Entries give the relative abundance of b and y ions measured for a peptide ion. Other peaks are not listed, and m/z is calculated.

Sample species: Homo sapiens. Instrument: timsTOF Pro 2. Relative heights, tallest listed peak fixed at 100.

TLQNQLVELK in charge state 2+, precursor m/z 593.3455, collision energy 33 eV
215.139 = 37 <b2>
260.197 = 27 <y2>
343.198 = 26 <b3>
389.239 = 29 <y3>
457.241 = 10 <b4>
488.308 = 75 <y4>
585.299 = 9 <b5>
601.392 = 63 <y5>
698.383 = 18 <b6>
729.451 = 23 <y6>
797.452 = 13 <b7>
843.493 = 58 <y7>
926.494 = 14 <b8>
971.552 = 100 <y8>
1039.578 = 21 <b9>
1084.636 = 17 <y9>

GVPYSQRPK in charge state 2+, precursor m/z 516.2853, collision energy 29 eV
244.166 = 3 <y2>
400.267 = 10 <y3>
504.245 = 9 <b5>
528.325 = 29 <y4>
615.357 = 76 <y5>
632.304 = 15 <b6>
778.421 = 76 <y6>
788.405 = 14 <b7>
875.473 = 100 <y7>
885.458 = 5 <b8>

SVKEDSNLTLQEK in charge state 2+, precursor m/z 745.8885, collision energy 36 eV
276.155 = 52 <y2>
315.203 = 49 <b3>
404.214 = 90 <y3>
444.245 = 28 <b4>
517.298 = 77 <y4>
559.272 = 71 <b5>
618.346 = 49 <y5>
646.304 = 52 <b6>
731.430 = 50 <y6>
760.347 = 45 <b7>
845.473 = 41 <y7>
873.431 = 47 <b8>
932.505 = 21 <y8>
974.479 = 22 <b9>
1047.532 = 61 <y9>
1087.563 = 59 <b10>
1176.574 = 100 <y10>
1215.622 = 22 <b11>
1304.669 = 57 <y11>
1344.664 = 41 <b12>

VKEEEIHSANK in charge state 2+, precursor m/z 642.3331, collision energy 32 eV
357.213 = 64 <b3>
486.256 = 100 <b4>
728.383 = 47 <b6>
798.410 = 25 <y7>
865.441 = 65 <b7>
927.453 = 28 <y8>
1023.511 = 23 <b9>
1056.496 = 22 <y9>
1137.553 = 33 <b10>

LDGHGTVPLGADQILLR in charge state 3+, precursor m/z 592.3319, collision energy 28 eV
288.203 = 22 <y2>
389.198 = 77 <b8++>
401.287 = 87 <y3>
414.751 = 37 <y7++>
445.740 = 28 <b9++>
474.251 = 44 <b10++>
480.220 = 32 <b5>
509.769 = 31 <b11++>
514.371 = 64 <y4>
548.330 = 66 <y10++>
567.283 = 29 <b12++>
581.268 = 27 <b6>
631.312 = 36 <b13++>
642.430 = 83 <y5>
680.336 = 100 <b7>
687.854 = 39 <b14++>
757.457 = 57 <y6>
777.389 = 5 <b8>
828.494 = 44 <y7>
831.452 = 36 <y16++>
885.515 = 72 <y8>
890.473 = 29 <b9>
947.495 = 32 <b10>
998.599 = 48 <y9>
1018.532 = 17 <b11>
1095.652 = 5 <y10>
1133.559 = 23 <b12>
1261.617 = 14 <b13>

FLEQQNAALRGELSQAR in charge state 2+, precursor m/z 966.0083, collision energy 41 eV
374.215 = 48 <y3>
390.202 = 45 <b3>
461.247 = 61 <y4>
518.261 = 100 <b4>
574.331 = 65 <y5>
646.320 = 36 <b5>
703.373 = 19 <y6>
760.362 = 28 <b6>
760.395 = 77 <y7>
831.400 = 22 <b7>
902.437 = 25 <b8>
1015.521 = 27 <b9>
1100.617 = 25 <y10>
1171.622 = 9 <b10>
1171.654 = 22 <y11>
1357.686 = 38 <b12>

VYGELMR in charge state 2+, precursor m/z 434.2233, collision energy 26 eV
263.139 = 6 <b2>
306.159 = 3 <y2>
320.160 = 3 <b3>
419.243 = 17 <y3>
449.203 = 3 <b4>
548.286 = 15 <y4>
605.308 = 100 <y5>
768.371 = 29 <y6>

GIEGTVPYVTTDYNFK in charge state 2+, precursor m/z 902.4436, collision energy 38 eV
300.155 = 43 <b3>
357.177 = 47 <b4>
408.224 = 62 <y3>
458.225 = 53 <b5>
557.293 = 66 <b6>
686.314 = 18 <y5>
787.362 = 21 <y6>
817.409 = 57 <b8>
888.410 = 32 <y7>
916.477 = 42 <b9>
1017.525 = 31 <b10>
1150.542 = 31 <y9>
1247.594 = 100 <y10>
1346.663 = 8 <y11>
1447.710 = 29 <y12>
1504.732 = 42 <y13>

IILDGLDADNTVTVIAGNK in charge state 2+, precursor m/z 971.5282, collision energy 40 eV
340.259 = 11 <b3>
389.214 = 30 <y4>
502.298 = 100 <y5>
512.308 = 85 <b5>
601.367 = 52 <y6>
702.414 = 64 <y7>
902.531 = 71 <y9>
926.483 = 24 <b9>
1016.573 = 67 <y10>
1202.638 = 32 <y12>
1240.642 = 63 <b12>
1487.770 = 44 <y15>
1602.797 = 78 <y16>

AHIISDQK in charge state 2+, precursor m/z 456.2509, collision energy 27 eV
209.103 = 10 <b2>
275.171 = 13 <y2>
322.187 = 48 <b3>
390.198 = 13 <y3>
435.271 = 19 <b4>
477.230 = 32 <y4>
522.303 = 3 <b5>
590.314 = 56 <y5>
637.330 = 41 <b6>
703.398 = 100 <y6>
765.389 = 11 <b7>
840.457 = 12 <y7>

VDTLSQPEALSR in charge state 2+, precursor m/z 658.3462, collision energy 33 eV
215.103 = 100 <b2>
262.151 = 22 <y2>
316.150 = 27 <b3>
375.235 = 17 <y3>
429.234 = 24 <b4>
446.272 = 19 <y4>
516.266 = 8 <b5>
575.315 = 22 <y5>
644.325 = 15 <b6>
672.367 = 66 <y6>
741.378 = 14 <b7>
800.426 = 28 <y7>
870.420 = 4 <b8>
887.458 = 70 <y8>
1000.542 = 20 <y9>
1101.590 = 8 <y10>
1141.573 = 12 <b11>
1216.617 = 12 <y11>

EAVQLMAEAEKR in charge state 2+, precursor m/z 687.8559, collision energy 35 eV
300.155 = 31 <b3>
303.214 = 23 <y2>
428.214 = 100 <b4>
432.257 = 5 <y3>
503.294 = 36 <y4>
541.298 = 29 <b5>
632.336 = 37 <y5>
672.339 = 21 <b6>
703.373 = 86 <y6>
834.414 = 65 <y7>
872.418 = 15 <b8>
947.498 = 41 <y8>
1075.556 = 35 <y9>
1174.625 = 18 <y10>